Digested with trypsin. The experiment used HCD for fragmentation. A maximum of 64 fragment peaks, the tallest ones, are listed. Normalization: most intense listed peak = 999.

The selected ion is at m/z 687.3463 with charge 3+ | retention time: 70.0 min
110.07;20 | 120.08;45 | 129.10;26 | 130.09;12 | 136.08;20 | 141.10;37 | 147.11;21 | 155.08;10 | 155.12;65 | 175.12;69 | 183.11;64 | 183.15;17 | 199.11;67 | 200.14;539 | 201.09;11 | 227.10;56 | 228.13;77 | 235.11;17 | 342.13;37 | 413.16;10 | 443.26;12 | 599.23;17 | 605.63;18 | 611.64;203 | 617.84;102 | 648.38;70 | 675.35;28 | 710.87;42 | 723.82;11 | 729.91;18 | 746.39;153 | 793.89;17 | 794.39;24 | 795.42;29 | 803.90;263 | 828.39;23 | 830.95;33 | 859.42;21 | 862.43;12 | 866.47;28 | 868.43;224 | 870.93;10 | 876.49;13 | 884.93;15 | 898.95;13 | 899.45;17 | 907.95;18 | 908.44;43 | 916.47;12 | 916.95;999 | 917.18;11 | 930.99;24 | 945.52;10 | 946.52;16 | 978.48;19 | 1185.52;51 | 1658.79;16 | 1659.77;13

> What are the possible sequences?
#1 NIPEDAADMARLDFNLVR (0.99)

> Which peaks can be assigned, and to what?
imm. F at 120.08, y(1) at 175.12, int(PE-CO) at 199.11, a(2) at 200.14, int(PE) at 227.10, b(2) at 228.13, int(PED) at 342.13, int(PEDAAD) at 599.23, y(16)+++ at 611.64, y(10)++ at 617.84, y(5) at 648.38, y(11)++ at 675.35, y(12)++ at 710.87, y(13)++ at 746.39, y(14)++ at 803.90, y(15)-H2O++ at 859.42, y(15)++ at 868.43, y(7) at 876.49, y(16)-H2O++ at 907.95, y(16)-NH3++ at 908.44, y(16)++ at 916.95